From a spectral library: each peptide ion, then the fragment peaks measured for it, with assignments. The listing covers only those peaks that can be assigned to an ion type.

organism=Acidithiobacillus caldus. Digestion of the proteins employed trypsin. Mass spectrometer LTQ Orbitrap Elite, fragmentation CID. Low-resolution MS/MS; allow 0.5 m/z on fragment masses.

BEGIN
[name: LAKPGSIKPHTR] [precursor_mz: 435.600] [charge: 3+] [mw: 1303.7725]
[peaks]
175.1 / 3 y1
185.1 / 2 b2
255.8 / 11 y4^2
374.4 / 27 y10^3
413.5 / 4 y3
419.8 / 2 y7^2
488.0 / 14 y9-H2O^2
497.0 / 100 y9^2
510.4 / 25 y4
511.3 / 5 y4 iso1
561.1 / 30 y10^2
596.6 / 16 y11^2
667.5 / 7 b7
668.5 / 2 b7 iso1
795.6 / 3 b8
END
Chance of being right: 0.99

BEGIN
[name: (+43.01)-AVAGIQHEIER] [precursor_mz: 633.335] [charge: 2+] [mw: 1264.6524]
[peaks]
285.3 / 11 b3
342.2 / 16 b4
417.2 / 7 y3
491.3 / 16 y8^2
526.8 / 42 y9^2
576.3 / 38 y10^2
623.9 / 100 precursor-H2O^2
683.4 / 24 y5
811.4 / 33 y6
981.5 / 18 y8
1052.5 / 13 y9
END
Chance of being right: 0.85

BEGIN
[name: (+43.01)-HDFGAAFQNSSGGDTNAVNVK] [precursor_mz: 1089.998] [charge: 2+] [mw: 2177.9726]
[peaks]
360.2 / 18 y3
426.1 / 18 b3-NH3
482.2 / 34 b4-H2O
483.1 / 43 b4-NH3
530.4 / 18 y5
554.2 / 53 b5-NH3
571.2 / 24 b5
625.2 / 76 b6-NH3
642.2 / 22 b6
745.4 / 61 y7
746.3 / 18 y7 iso1
772.3 / 39 b7-NH3
860.6 / 27 y8
900.4 / 43 b8-NH3
974.5 / 85 y10
975.5 / 18 y10 iso1
1000.0 / 41 y20^2
1014.4 / 29 b9-NH3
1017.0 / 22 b20^2
1061.5 / 42 y11
1101.4 / 19 b10-NH3
1148.5 / 43 y12
1262.6 / 84 y13
1373.6 / 47 y14-NH3
1390.6 / 53 y14
1391.6 / 19 y14 iso1
1417.5 / 34 b14-NH3
1537.7 / 100 y15
1608.8 / 87 y16
1679.7 / 18 y17
1703.7 / 30 b17-NH3
1736.9 / 28 y18
1802.7 / 50 b18-NH3
END
Chance of being right: 0.90